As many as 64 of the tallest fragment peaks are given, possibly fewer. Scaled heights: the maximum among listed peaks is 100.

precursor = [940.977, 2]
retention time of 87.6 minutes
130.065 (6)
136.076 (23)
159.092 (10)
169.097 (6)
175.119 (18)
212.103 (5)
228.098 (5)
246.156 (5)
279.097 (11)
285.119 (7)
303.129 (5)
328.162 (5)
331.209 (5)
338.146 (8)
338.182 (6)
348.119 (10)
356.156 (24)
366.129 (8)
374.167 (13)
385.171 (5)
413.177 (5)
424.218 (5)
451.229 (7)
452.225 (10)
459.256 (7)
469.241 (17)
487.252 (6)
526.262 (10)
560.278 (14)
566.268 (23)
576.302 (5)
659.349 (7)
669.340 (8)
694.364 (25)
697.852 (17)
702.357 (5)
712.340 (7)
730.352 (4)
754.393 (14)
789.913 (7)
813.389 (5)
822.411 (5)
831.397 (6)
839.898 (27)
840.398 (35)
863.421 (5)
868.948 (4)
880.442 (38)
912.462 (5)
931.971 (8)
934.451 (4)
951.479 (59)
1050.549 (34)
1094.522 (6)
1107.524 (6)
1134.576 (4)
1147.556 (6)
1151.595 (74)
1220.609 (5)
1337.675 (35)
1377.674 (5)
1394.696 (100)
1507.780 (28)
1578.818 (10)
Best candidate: GSGTALGWTVAWKNNYR
Reliability: confident
Modified residues: none
Calculated mass: 1879.9329 Da
Backbone bonds with an ion: 15 of 16
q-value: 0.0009
From protein: Streptavidin (P22629)
Taxon: Streptomyces avidinii
Neutral mass: 1879.939 Da
Specificity: one end was not made by the enzyme
Order taken from the database: G3-T4
Peak assignments: y11 = 1394.696; y9 = 1151.595; y7 = 951.479; y6 = 880.442; y10 = 1337.675; y8 = 1050.549; y12 = 1507.780; y5 = 694.364; b5-H2O = 356.156; immonium Y = 136.076; y4 = 566.268; y1 = 175.119; b6-H2O = 469.241; y11^2 = 697.852; y12^2 = 754.393; b5 = 374.167; immonium W = 159.092; b7-H2O = 526.262; y3 = 452.225; y13 = 1578.818; p-H2O^2 = 931.971; y10^2 = 669.340; b4-H2O = 285.119; y13^2 = 789.913; a6 = 459.256; b8-H2O = 712.340; b9 = 831.397; y2 = 338.182; b6 = 487.252; y11-NH3 = 1377.674; y16^2 = 912.462; y9^2 = 576.302; b4 = 303.129; b9-H2O = 813.389; y6-NH3 = 863.421; a8 = 702.357; b8 = 730.352; y7-NH3 = 934.451; y15^2 = 868.948; y9-NH3 = 1134.576

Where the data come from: Organism: Homo sapiens. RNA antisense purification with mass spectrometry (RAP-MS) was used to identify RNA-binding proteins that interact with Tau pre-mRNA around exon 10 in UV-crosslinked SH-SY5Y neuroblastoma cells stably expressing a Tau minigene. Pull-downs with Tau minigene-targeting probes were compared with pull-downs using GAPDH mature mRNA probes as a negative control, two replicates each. Experimental condition: strain: SH-SY5Y; material: cells; genotype: stably expressing Tau minigene; treatment: Tau minigene pre-mRNA probe pull-down; extract: RNA antisense purification after UV crosslinking. Enzymatic digestion was performed using trypsin. Recorded with HCD fragmentation (instrument: Q Exactive HF).